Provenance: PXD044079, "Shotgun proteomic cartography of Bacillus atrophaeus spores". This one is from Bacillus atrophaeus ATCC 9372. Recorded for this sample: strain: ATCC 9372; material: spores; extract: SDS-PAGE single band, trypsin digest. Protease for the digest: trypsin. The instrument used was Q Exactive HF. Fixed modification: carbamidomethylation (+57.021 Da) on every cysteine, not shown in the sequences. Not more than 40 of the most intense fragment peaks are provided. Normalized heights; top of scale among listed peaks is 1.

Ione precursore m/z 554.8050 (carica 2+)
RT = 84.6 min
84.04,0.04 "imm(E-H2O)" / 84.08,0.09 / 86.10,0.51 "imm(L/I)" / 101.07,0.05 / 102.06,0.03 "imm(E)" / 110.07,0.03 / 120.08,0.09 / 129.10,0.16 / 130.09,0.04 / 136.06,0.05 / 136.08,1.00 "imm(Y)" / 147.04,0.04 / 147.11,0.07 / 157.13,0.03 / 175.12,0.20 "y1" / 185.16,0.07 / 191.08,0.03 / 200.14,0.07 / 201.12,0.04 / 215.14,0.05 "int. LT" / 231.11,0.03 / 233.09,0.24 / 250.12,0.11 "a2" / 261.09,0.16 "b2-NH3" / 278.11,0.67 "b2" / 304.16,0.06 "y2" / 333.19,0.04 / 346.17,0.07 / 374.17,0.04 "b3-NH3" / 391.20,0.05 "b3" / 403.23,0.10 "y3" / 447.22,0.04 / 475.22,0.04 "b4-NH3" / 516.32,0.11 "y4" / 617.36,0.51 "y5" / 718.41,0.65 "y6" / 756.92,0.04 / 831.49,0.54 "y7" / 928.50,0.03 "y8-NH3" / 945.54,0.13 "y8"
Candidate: YNLTTLVER
Certainty: almost certain, 99%
Modifications: none
Molecular formula: C49H81N13O16
Precursor mass error: +2.7 ppm
Protein match: Riboflavin biosynthesis protein RibBA (ribBA, A0ABM5LY42)
Location: 198-206